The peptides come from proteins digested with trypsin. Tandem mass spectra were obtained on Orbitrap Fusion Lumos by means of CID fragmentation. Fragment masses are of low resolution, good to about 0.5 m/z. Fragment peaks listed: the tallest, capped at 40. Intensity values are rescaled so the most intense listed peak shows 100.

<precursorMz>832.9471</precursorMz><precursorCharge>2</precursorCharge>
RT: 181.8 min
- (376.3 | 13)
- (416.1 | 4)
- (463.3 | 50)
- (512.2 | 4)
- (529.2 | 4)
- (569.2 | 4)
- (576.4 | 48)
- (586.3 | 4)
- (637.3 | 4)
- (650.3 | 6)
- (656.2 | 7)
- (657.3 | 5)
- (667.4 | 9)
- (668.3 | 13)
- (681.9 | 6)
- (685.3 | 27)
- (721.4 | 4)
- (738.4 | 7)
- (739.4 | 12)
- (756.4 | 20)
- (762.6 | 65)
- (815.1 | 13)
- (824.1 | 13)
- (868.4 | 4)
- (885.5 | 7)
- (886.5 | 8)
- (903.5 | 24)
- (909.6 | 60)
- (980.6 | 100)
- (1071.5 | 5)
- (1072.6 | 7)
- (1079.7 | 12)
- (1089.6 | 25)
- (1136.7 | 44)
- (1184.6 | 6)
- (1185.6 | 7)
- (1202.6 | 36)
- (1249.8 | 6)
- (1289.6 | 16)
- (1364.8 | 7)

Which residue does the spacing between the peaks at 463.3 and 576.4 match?
gap=113.1; residue=leucine or isoleucine (L/I); residue mass=113.1

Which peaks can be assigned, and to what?
* 376.3 = y1 +K(tmt)
* 463.3 = y2 +S
* 576.4 = y3 +I
* 762.6 = y4 +W
* 909.6 = y5 +F
* 980.6 = y6 +A
* 1079.7 = y7 +V
* 1136.7 = y8 +G
* 1249.8 = y9 +L
* 1364.8 = y10 +D
* 416.1 = b4
* 529.2 = b5 +L
* 586.3 = b6 +G
* 685.3 = b7 +V
* 756.4 = b8 +A
* 903.5 = b9 +F
* 1089.6 = b10 +W
* 1202.6 = b11 +I
* 1289.6 = b12 +S
* 512.2 = b5-NH3
* 569.2 = b6-NH3
* 667.4 = b7-H2O
* 668.3 = b7-NH3
* 738.4 = b8-H2O
* 739.4 = b8-NH3
* 885.5 = b9-H2O
* 886.5 = b9-NH3
* 1071.5 = b10-H2O
* 1072.6 = b10-NH3
* 1184.6 = b11-H2O
* 1185.6 = b11-NH3
* 824.1 = prec-H2O(2+)

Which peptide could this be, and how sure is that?
1. NGEDLGVAFWISK(tmt), 99%